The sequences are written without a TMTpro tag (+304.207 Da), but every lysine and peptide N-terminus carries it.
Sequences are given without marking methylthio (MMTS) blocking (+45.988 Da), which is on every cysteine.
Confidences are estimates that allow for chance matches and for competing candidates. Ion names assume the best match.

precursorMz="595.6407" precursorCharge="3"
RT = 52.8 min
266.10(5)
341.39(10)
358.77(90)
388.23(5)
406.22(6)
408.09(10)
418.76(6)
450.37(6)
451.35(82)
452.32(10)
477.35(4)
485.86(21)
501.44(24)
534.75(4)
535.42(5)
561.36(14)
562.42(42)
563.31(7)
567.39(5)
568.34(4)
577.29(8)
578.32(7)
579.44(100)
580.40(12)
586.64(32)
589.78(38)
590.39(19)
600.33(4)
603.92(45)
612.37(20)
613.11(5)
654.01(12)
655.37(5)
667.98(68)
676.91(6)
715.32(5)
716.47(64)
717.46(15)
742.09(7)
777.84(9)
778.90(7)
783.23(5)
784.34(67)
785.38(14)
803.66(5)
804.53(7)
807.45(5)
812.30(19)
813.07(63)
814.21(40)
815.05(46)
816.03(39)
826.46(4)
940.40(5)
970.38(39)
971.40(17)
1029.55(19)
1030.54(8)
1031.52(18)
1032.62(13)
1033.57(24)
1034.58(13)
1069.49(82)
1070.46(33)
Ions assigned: y1 +K 451.35, y2 +Q 579.44, y3 +H 716.47, y3++ 358.77, y4++ +V 408.09, y5++ +W 501.44, b3 +CNS 655.37, b4 +E 784.34, b5 +W 970.38, b5++ 485.86, b6 +V 1069.49, b6++ 535.42, b7++ +H 603.92, b8++ +Q 667.98, y2-H2O 561.36, y7-H2O++ 600.33, precursor-H2O+++ 589.78, y1 iso1 452.32, y2 iso1 580.40, y3 iso1 717.46, b4 iso1 785.38, b5 iso1 971.40, b6 iso1 1070.46
Top candidate: CNSEWVHQK
Reliability: 0.99
Monoisotopic mass: 1783.8995 Da; Precursor mass error: +0.4 ppm; Share of listed intensity explained: 60%; Backbone bonds with an ion: 6 of 8; Organism: Homo sapiens

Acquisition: The origin of the sample is Homo sapiens. Experimental condition: strain: neuroblastoma cell line expressing inducible ALK-BirA*; material: cells; extract: streptavidin pull-down of biotinylated proteins. Proteins were subjected to digestion with trypsin. Spectra were recorded on Orbitrap Fusion Lumos using CID fragmentation. Fragment masses are of low resolution, good to about 0.5 m/z.